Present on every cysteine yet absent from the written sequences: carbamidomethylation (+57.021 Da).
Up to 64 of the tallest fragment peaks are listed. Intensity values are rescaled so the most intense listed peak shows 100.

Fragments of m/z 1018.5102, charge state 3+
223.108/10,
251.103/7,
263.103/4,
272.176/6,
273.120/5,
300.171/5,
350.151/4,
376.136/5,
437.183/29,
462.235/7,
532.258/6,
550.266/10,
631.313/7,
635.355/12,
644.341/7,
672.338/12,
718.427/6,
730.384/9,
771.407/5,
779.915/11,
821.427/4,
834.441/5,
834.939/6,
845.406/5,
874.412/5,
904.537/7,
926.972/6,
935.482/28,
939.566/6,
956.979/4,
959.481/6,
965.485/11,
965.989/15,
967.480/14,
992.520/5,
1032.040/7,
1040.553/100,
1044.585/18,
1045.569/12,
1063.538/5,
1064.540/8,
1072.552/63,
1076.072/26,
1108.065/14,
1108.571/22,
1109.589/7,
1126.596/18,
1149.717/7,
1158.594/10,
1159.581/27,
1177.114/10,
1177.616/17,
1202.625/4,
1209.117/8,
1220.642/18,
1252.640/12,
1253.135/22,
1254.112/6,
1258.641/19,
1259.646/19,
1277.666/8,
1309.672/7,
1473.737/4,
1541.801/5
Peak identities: {"635.355": "y5", "904.537": "y7", "779.915": "y13²⁺", "967.480": "y16²⁺", "1072.552": "y18²⁺", "1108.065": "y19²⁺", "1158.594": "y20²⁺", "1209.117": "y21²⁺", "1252.640": "y22²⁺", "251.103": "b2", "437.183": "b3", "550.266": "b4", "1541.801": "y13-NH3", "771.407": "y13-NH3²⁺", "935.482": "y16-CH4SO²⁺", "1040.553": "y18-CH4SO²⁺", "1063.538": "y18-H2O²⁺", "1076.072": "y19-CH4SO²⁺", "1126.596": "y20-CH4SO²⁺", "1177.114": "y21-CH4SO²⁺", "532.258": "b4-H2O", "223.108": "a2", "376.136": "PM(+15.99)M internal", "1108.571": "y19²⁺ iso1", "1177.616": "y21-CH4SO²⁺ iso1", "1253.135": "y22²⁺ iso1"}
First choice: SYWLSTTAPLPM(+15.99)MPVAEEEIRPYISR
Estimated probability: 0.50
Lower-ranked matches: SYWLSTTAPLPMM(+15.99)PVAEEEIRPYISR, probability 0.40
Localization is not certain.
Precursor neutral mass: 3052.509 Da

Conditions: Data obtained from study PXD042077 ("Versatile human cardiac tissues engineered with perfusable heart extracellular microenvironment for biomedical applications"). Species: Sus scrofa domesticus. Decellularized porcine heart extracellular matrix (HEM) hydrogel, used as a scaffold for engineered human cardiac tissues, was profiled by bottom-up proteomics. The design tests reproducibility across production batches from one donor (A#1–A#3) and across different donor hearts (A, B, C). Sample details: material: decellularized heart extracellular matrix hydrogel. The digesting enzyme was trypsin. Which instrument and fragmentation? Q Exactive HF and HCD.